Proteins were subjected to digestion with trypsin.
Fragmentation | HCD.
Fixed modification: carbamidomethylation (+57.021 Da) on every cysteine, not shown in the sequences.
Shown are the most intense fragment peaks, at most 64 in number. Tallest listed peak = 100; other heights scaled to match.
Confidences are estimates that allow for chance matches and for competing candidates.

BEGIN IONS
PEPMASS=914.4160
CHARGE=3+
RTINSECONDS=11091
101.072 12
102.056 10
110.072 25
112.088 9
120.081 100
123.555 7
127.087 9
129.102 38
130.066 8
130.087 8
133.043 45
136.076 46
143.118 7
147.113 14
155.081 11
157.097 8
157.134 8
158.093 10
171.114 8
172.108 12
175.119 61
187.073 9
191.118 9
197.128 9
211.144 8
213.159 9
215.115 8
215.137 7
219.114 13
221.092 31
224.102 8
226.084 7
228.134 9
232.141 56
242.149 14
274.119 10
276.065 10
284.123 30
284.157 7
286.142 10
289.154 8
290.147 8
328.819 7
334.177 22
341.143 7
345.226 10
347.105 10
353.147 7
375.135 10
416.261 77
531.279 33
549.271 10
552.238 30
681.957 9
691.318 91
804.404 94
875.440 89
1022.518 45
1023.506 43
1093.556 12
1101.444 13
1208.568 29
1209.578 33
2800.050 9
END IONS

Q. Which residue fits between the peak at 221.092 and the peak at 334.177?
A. That is a gap of 113.085, so it matches leucine or isoleucine (L/I) (residue mass 113.084).

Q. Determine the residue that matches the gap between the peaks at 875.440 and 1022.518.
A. The interval measures 147.078 and matches phenylalanine (F), residue mass 147.068.

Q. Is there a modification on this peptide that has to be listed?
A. The answer is no.

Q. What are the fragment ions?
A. y1+ +R 175.12 | y2+ +G 232.14 | y3+ +L 345.23 | y4+ +A 416.26 | y6+ +CD 691.32 | y7+ +L 804.40 | y8+ +A 875.44 | y9+ +F 1022.52 | y10+ +A 1093.56 | y11+ +D 1208.57 | b2+ +YG 221.09 | b3+ +L 334.18 | b6+ +AGS 549.27 | y1-NH3+ 158.09 | y2-NH3+ 215.12 | int. PG-CO 127.09 | int. GL-CO 143.12 | int. PG 155.08 | int. GL 171.11 | int. GE 187.07 | int. AF-CO 191.12 | int. AF 219.11 | int. GLA 242.15 | int. CD 276.07 | int. PGE 284.12 | int. VDA 286.14 | int. CDA 347.11 | int. CVD 375.14 | imm E 102.06 | imm R-NH3 112.09 | imm F 120.08 | imm C(cam) 133.04 | imm Y 136.08 | y11+ M+1 1209.58

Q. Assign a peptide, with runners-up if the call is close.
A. YGLAGSPGGGPGESSCVDAFALCDALGR
Conf.: firm

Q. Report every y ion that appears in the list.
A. y1, y2, y3, y4, y6, y7, y8, y9, y10 and y11.

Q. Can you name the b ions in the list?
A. b2, b3 and b6.

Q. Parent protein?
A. Ras-interacting protein 1 (RASIP1, Q5U651), residues 183 to 210.

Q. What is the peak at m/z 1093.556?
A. The m/z 1093.556 peak is y10+, meaning the last 10 residues (AFALCDALGR), charge 1+.